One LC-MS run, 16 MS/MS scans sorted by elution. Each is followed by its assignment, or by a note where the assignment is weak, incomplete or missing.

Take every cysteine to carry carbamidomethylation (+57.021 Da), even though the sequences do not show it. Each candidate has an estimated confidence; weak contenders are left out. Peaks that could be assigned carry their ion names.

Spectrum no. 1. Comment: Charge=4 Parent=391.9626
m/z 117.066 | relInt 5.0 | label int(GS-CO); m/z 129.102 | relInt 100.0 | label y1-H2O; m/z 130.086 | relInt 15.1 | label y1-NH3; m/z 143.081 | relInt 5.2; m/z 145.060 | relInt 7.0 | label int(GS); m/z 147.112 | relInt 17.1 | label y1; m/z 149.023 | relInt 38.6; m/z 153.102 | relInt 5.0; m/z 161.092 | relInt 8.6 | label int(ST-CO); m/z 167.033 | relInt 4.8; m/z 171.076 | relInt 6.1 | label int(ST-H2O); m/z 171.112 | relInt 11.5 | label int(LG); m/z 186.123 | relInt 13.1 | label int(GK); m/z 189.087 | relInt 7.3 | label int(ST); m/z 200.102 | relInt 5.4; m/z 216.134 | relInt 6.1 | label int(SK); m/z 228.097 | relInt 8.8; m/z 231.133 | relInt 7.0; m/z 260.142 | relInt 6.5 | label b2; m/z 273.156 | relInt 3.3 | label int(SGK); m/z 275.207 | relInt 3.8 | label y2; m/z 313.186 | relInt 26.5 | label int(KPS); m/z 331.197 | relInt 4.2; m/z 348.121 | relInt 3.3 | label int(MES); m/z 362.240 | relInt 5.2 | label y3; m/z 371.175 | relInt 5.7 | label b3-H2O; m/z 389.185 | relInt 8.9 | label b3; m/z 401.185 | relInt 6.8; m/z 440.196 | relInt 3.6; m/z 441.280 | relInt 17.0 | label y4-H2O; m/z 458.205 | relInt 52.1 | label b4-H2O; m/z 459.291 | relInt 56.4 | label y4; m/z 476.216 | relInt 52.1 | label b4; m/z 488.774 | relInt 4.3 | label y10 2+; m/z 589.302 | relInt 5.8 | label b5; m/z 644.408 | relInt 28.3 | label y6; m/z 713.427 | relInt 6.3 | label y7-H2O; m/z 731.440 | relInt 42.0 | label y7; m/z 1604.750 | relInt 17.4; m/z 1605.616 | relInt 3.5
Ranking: {"KMESLGSTSGKPSKK": "99%"}
Modifications: none
Intensity explained: 83%
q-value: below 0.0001

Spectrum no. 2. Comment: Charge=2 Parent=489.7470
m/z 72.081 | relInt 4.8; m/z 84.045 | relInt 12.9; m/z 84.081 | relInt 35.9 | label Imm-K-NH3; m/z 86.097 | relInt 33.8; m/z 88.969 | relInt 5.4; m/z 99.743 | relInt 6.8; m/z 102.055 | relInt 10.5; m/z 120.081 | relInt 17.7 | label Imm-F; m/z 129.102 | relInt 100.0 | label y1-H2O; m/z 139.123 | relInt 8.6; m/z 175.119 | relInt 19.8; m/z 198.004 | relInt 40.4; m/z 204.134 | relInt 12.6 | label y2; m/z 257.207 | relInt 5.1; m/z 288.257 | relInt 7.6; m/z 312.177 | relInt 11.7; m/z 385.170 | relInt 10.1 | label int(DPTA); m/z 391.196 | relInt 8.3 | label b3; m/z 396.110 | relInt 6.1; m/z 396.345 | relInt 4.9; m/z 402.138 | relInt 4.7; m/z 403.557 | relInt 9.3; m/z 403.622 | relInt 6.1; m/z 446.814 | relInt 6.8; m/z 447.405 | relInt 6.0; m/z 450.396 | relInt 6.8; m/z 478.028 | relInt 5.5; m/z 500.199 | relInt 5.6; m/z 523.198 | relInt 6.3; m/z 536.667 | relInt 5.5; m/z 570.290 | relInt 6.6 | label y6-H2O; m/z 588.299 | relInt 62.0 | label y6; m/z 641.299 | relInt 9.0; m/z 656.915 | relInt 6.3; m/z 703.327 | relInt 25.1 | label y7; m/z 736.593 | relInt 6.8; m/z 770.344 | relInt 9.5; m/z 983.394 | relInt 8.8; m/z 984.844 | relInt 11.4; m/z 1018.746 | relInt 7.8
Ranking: {"FKDPTADGK": "90%"}
Modifications: none
Intensity explained: 48%
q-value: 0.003

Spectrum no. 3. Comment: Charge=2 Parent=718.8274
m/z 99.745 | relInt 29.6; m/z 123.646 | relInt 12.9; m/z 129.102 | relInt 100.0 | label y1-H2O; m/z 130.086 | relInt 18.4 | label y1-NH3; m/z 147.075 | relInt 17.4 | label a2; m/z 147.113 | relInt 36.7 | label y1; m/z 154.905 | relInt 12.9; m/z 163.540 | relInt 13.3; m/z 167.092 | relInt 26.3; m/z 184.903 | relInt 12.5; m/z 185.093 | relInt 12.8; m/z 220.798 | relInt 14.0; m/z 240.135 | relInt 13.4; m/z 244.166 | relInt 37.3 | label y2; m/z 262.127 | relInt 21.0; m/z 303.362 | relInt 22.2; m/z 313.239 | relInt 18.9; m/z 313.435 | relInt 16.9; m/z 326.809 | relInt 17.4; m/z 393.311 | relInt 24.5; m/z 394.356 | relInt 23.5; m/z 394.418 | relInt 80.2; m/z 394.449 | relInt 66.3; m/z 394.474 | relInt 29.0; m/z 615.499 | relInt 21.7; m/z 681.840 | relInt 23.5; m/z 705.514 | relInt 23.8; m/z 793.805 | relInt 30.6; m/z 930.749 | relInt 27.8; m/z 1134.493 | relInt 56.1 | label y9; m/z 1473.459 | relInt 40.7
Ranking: {"SSKEDWVCSNPK": "90%"}
Modifications: only the fixed ones
Intensity explained: 29%
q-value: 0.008

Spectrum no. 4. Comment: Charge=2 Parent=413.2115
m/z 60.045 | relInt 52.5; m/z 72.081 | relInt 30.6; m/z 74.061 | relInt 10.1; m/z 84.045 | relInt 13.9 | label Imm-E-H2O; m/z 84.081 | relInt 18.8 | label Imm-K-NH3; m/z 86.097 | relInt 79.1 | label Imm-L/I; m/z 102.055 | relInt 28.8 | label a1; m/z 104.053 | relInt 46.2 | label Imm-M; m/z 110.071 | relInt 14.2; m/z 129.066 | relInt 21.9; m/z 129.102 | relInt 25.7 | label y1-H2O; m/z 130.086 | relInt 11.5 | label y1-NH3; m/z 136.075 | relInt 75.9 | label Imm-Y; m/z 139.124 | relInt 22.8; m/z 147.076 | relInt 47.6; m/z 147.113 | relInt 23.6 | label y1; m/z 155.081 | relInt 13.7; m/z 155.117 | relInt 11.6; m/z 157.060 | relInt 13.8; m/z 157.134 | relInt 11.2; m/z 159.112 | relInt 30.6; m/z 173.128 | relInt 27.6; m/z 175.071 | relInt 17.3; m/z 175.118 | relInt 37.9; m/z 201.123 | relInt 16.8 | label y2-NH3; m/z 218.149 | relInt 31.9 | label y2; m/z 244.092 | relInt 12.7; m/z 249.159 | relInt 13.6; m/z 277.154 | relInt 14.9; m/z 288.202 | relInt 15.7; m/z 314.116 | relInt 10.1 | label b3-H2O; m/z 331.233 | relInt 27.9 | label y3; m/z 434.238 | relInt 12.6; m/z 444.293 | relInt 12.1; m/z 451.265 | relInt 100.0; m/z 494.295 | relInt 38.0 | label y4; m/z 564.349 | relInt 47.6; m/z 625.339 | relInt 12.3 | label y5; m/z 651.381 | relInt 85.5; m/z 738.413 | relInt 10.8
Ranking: {"EAMYLAK": "99%"}
Modifications: none
Intensity explained: 40%
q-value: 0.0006

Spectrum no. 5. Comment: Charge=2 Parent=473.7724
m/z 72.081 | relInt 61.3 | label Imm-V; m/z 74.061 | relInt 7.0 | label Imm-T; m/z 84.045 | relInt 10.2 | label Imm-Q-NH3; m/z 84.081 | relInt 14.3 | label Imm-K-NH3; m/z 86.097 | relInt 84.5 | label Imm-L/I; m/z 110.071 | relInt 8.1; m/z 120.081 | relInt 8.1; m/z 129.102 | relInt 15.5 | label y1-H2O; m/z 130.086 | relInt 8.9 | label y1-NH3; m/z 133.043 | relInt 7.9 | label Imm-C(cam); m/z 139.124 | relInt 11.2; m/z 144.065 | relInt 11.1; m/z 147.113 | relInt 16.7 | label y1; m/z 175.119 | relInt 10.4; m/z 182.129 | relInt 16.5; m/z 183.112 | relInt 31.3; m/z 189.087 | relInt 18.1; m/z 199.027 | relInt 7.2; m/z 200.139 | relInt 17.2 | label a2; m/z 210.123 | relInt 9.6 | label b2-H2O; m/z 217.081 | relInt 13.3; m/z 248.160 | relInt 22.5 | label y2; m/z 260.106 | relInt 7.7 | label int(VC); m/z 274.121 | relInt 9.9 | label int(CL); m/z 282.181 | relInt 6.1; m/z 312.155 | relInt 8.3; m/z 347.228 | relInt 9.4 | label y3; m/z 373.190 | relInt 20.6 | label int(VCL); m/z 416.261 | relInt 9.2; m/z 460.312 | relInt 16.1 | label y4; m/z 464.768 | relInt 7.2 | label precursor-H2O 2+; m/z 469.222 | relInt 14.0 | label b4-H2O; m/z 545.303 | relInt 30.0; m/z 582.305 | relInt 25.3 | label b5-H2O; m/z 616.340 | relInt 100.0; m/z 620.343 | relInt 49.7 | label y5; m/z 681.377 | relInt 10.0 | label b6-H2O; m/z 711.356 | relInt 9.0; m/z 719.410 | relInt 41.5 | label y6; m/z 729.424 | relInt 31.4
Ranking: {"QVVCLVTK": "99%"}
Modifications: only the fixed ones
Intensity explained: 60%
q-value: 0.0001
Probably co-isolated: DTIAEQIR [z=2] - y1 (175.119), b2 (217.081), y3 (416.261), y4 (545.303), y5 (616.340), y6 (729.424)

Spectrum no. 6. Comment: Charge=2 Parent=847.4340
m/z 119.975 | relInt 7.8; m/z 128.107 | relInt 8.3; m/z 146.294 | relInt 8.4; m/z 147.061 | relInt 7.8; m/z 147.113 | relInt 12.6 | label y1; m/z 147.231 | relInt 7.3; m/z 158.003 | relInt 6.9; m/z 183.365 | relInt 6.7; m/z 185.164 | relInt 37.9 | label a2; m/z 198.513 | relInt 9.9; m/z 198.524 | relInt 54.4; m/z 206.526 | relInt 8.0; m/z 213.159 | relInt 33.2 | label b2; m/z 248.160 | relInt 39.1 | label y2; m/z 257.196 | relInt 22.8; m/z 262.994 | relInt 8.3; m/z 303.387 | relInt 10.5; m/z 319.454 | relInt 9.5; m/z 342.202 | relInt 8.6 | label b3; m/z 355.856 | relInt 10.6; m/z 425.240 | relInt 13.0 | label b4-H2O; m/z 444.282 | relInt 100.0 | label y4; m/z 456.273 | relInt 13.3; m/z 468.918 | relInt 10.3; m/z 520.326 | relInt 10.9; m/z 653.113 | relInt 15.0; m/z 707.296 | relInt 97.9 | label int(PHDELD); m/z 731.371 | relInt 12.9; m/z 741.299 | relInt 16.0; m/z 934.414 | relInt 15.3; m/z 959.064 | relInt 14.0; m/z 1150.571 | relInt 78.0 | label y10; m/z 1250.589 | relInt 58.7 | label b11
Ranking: {"VLETTPHDELDPVTK": "90%"}
Modifications: none
Intensity explained: 62%
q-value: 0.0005

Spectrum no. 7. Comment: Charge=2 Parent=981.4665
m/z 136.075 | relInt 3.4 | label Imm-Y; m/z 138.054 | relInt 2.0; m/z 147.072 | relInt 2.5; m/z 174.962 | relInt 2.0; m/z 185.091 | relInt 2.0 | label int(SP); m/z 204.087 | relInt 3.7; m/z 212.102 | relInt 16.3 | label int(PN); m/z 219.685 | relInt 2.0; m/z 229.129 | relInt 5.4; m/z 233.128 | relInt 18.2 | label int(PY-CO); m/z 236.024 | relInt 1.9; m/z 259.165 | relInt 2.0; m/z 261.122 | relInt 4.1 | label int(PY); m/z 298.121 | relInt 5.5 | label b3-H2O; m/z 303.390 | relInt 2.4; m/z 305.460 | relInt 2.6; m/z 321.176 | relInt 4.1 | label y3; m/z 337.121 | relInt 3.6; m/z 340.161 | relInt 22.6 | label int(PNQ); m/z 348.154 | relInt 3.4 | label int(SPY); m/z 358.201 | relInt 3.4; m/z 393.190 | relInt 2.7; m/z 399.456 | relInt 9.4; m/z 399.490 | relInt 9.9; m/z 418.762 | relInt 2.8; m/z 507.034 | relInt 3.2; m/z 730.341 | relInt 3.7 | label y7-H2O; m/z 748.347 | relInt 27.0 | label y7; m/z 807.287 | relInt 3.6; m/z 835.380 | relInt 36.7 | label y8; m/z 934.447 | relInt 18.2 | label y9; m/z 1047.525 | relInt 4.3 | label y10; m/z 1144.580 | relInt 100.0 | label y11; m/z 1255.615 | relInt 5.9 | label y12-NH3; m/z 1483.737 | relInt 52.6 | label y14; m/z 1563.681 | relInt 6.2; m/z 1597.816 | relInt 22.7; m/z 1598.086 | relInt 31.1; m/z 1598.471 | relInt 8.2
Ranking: {"MSPYPNQPIVSPNTDSSK": "90%"}
Modifications: none
Intensity explained: 71%
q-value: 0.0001

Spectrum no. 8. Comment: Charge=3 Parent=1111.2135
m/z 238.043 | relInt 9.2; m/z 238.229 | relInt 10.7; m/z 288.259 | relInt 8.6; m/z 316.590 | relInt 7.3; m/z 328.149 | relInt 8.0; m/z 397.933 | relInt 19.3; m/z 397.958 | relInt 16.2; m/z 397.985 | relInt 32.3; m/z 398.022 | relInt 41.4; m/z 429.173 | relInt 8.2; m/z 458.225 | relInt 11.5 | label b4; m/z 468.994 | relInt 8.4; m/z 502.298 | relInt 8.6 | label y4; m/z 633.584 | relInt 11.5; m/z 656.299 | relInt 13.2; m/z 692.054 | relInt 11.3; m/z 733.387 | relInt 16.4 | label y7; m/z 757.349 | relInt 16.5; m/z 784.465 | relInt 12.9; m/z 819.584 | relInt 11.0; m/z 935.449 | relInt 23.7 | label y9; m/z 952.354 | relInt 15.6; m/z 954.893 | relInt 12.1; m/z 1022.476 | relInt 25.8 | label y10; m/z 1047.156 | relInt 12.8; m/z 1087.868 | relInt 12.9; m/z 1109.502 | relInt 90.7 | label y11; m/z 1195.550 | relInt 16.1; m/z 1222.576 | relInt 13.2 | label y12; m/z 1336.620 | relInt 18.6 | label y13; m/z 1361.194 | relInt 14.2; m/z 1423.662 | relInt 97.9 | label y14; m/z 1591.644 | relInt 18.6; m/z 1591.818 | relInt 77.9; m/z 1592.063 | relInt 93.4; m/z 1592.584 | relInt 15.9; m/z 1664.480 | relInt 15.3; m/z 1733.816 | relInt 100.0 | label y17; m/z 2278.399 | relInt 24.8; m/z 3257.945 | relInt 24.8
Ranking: {"ISQEIASITPGSQTGQPNVSNISSSDSGSLVDR": "90%"}
Modifications: none
Intensity explained: 40%
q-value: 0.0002

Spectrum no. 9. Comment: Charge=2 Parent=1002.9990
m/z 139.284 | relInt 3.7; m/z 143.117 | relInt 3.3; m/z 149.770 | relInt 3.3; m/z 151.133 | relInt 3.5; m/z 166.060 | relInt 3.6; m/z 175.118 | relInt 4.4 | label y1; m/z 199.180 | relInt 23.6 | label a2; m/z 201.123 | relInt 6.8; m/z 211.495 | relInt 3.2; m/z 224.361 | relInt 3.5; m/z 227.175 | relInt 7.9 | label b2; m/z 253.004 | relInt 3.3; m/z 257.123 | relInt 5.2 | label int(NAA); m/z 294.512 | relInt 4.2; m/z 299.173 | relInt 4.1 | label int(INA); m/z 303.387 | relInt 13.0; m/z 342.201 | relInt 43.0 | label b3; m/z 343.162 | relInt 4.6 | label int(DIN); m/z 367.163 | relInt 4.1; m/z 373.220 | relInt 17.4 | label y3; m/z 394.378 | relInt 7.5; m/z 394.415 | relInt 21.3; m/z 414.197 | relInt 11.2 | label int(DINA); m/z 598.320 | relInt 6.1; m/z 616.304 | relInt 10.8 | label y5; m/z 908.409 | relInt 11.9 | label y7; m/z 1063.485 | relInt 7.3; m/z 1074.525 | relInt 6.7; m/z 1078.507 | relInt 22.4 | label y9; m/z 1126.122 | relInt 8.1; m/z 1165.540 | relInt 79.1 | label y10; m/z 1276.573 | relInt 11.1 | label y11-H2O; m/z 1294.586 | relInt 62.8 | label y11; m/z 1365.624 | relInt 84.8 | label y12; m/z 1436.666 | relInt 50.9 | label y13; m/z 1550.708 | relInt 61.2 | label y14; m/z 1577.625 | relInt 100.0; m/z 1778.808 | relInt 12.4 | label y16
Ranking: {"LIDINAAESGIYENEPTR": "99%"}
Modifications: none
Intensity explained: 71%
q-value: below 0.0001

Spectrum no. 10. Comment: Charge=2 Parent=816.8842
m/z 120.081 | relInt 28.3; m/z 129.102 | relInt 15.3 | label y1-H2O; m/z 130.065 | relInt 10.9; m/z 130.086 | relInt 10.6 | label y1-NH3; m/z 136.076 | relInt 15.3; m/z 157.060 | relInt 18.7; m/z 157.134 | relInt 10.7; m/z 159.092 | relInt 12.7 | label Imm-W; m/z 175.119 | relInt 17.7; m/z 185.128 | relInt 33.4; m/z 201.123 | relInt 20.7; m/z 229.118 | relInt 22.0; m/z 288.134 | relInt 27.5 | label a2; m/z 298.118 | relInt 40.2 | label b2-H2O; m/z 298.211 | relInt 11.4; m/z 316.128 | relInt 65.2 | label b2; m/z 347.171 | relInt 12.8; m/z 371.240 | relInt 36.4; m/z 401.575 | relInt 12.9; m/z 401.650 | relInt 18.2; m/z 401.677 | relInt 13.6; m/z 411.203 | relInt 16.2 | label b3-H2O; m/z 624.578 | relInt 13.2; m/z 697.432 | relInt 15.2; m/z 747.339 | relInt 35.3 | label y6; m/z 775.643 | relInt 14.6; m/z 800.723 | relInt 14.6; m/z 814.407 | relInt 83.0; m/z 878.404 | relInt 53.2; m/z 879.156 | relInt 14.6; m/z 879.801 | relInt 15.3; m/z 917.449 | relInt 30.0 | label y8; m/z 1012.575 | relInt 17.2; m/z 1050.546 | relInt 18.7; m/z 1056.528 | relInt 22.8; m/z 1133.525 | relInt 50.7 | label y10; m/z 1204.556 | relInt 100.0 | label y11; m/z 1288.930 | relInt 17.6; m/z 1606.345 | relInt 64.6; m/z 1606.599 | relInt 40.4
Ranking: {"EWLASEAVNQGWDK": "90%"}
Modifications: none
Intensity explained: 37%
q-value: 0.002

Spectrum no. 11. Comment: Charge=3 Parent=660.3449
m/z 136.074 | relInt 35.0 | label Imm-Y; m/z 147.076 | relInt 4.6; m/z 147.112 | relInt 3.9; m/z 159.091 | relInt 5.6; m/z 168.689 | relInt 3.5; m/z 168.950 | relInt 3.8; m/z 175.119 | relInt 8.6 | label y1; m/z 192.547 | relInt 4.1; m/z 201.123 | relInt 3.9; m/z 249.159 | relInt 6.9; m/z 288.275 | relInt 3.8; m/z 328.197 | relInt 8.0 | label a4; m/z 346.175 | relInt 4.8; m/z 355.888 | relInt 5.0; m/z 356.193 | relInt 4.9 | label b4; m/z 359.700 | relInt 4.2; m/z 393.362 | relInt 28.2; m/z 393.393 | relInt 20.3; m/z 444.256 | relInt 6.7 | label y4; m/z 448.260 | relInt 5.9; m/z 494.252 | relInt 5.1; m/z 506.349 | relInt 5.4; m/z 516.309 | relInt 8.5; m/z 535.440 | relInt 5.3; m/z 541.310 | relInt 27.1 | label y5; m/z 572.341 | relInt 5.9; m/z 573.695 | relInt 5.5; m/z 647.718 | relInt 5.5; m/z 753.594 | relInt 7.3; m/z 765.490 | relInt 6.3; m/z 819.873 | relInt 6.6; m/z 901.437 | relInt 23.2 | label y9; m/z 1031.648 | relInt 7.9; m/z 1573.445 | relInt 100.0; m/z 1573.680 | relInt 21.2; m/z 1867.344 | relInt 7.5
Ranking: {"GANLIYFSLVSDSAPPTAR": "90%"}
Modifications: none
Intensity explained: 27%
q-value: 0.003

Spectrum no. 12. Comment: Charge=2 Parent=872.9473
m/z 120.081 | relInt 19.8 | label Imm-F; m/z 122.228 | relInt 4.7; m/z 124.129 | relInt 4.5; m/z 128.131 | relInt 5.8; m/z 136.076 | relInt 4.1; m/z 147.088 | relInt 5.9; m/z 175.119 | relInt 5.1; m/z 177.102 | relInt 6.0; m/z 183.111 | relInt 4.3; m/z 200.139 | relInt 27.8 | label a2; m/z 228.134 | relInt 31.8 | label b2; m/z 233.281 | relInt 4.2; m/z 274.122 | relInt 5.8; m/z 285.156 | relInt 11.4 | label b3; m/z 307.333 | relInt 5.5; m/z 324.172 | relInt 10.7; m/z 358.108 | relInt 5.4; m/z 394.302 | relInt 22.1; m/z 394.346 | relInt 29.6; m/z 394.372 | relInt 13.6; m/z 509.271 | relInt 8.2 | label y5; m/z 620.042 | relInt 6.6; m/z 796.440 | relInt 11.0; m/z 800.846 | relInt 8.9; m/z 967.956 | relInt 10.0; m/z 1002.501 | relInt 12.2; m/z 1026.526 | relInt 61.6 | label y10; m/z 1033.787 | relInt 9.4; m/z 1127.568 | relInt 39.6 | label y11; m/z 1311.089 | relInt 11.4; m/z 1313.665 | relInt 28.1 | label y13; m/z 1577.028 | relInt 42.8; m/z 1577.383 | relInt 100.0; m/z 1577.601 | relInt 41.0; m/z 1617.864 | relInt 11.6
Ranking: {"NLGFSVTPSSVFSAGFK": "90%"}
Modifications: none
Intensity explained: 36%
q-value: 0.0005

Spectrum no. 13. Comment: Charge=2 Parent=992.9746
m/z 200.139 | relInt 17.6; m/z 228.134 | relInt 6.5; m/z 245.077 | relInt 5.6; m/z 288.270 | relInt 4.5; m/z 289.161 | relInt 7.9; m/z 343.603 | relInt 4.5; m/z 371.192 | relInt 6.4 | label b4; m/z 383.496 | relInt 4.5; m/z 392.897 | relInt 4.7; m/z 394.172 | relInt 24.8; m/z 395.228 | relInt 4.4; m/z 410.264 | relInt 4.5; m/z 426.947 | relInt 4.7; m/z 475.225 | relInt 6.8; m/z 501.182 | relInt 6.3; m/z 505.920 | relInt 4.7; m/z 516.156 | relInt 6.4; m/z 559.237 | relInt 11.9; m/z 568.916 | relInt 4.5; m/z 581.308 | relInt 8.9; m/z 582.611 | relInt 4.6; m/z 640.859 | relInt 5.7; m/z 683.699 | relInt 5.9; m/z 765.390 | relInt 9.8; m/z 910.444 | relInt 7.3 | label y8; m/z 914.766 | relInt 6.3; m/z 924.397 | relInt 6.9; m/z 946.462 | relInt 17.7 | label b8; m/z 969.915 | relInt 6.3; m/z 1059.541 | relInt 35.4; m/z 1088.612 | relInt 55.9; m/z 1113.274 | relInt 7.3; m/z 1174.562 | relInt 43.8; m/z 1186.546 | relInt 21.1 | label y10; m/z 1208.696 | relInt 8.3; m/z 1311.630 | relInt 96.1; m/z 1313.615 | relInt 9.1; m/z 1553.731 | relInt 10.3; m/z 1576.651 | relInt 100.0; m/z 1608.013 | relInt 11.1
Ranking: {"IAGEEWLFEGPGTYYPR": "90%"}
Modifications: none
Intensity explained: 8%
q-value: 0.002
Probably co-isolated: NLSDEIHDLTEQLGEGGR [z=2] - b2 (228.134), y3 (289.161), y5 (475.225), b5 (559.237), y10 (1059.541), y11 (1174.562), y12 (1311.630)

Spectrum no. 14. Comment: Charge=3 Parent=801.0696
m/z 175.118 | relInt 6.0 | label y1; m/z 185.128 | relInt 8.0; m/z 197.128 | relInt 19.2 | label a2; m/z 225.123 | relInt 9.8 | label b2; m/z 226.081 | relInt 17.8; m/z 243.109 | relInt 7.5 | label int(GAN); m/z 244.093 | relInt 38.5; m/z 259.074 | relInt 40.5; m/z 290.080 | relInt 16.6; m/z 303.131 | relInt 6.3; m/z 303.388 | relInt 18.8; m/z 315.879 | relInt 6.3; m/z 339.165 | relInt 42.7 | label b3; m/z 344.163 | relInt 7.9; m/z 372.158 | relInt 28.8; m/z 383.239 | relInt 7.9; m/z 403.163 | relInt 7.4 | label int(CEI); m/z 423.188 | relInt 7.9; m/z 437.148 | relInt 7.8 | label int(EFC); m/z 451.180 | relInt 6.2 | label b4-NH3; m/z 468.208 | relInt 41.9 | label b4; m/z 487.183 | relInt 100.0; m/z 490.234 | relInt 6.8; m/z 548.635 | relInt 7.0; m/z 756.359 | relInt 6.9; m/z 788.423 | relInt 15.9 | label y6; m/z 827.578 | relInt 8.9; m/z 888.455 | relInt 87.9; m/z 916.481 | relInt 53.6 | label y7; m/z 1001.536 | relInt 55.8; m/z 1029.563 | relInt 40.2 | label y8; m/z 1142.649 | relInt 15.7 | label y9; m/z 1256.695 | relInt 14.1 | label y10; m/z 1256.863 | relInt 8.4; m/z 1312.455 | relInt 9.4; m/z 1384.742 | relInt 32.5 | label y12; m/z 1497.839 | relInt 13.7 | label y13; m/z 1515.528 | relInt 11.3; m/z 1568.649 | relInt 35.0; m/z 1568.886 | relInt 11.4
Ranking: {"[Gln->pyro-Glu]-QLNEFCEIGANLIQQDKLER": "90%"}
Modifications: cyclisation to pyroglutamate on the N-terminus
Intensity explained: 38%
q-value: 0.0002

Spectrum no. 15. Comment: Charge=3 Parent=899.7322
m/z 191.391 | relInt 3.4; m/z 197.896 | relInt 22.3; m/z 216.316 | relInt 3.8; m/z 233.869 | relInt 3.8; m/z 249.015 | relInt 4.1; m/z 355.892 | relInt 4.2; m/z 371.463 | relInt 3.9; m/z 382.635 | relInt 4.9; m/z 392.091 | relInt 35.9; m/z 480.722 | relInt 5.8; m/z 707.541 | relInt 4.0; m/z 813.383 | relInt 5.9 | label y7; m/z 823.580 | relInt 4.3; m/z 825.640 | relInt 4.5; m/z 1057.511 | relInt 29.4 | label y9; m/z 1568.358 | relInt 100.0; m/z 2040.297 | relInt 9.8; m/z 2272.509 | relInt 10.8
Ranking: {"STVGEPMNVDDFFGGSPFGGFFETR": "60%"}

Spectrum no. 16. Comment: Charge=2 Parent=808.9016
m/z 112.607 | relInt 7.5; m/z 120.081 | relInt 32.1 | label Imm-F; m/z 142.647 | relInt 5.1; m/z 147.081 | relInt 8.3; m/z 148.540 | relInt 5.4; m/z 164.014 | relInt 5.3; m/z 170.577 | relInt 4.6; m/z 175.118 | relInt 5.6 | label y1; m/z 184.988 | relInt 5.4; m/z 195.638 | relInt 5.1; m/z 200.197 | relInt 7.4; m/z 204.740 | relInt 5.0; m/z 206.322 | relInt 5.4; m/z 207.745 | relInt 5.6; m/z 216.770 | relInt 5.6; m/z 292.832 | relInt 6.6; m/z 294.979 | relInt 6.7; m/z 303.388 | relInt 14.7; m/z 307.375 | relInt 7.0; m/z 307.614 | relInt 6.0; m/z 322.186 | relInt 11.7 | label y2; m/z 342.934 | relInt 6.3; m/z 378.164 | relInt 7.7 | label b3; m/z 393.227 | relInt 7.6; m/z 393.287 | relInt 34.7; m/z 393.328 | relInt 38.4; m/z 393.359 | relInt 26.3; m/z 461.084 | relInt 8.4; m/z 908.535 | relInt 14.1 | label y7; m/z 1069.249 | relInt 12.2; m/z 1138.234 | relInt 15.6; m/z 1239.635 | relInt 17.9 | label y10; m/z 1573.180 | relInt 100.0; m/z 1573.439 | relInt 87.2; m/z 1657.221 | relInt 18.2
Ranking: {"[Acetyl]-SFTSDEVNFLIFR": "90%"}
Modifications: acetylation on the N-terminus
Intensity explained: 16%
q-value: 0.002

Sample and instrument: The sample derives from Schistosoma mansoni. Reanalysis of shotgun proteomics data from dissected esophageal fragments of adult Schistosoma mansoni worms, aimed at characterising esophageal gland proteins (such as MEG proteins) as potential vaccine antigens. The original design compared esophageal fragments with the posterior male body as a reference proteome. Sample conditions: material: esophageal fragment of adult worm; time: adult, 45 days after mouse infection. For digestion, trypsin was used. MS/MS acquired on Q Exactive HF.